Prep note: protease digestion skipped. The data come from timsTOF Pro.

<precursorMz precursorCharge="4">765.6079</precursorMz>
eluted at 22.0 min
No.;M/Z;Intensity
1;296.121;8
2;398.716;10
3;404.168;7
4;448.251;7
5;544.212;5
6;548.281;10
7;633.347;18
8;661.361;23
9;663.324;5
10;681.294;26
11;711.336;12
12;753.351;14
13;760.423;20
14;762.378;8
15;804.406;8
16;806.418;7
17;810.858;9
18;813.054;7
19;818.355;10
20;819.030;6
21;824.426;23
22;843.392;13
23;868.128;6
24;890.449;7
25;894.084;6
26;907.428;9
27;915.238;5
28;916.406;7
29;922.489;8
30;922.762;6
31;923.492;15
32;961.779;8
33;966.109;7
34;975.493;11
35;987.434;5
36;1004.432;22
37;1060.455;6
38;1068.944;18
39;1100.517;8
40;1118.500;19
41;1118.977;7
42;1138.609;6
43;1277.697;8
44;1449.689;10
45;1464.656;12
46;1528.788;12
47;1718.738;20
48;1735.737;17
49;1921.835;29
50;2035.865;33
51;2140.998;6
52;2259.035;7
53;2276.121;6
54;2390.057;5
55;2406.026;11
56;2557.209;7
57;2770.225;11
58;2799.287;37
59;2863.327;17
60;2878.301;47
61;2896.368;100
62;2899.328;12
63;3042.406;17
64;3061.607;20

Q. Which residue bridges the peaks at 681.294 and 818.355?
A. The gap is 137.061, which matches histidine (H), residue mass 137.059.

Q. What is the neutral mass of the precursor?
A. Computed: 3058.402 Da. Method: (m/z − 1.00728) × 4.

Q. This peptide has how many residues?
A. Length: 24 residues.

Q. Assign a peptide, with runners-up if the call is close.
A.
1. YPIEHGIITNWDDMEKIWHHTFYN (confidence 99%)

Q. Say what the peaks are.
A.
m/z 296.12: y2
m/z 681.29: y5
m/z 711.34: b12-H2O^2+
m/z 753.35: y11^2+
m/z 810.86: y12^2+
m/z 818.36: y6
m/z 843.39: b14^2+
m/z 923.49: b8
m/z 966.11: y23^3+
m/z 1004.43: y7
m/z 1060.46: y16-NH3^2+
m/z 1068.94: y16^2+
m/z 1138.61: b10
m/z 1718.74: y13-NH3
m/z 1735.74: y13
m/z 1921.84: y14
m/z 2035.87: y15
m/z 2557.21: y20
m/z 2799.29: y22
m/z 2878.30: y23-H2O
m/z 2896.37: y23

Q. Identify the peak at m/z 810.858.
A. At m/z 810.858 the ion is y12^2+, which denotes the last 12 residues (DMEKIWHHTFYN), charge 2+.

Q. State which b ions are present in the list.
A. b8, b10 and b14.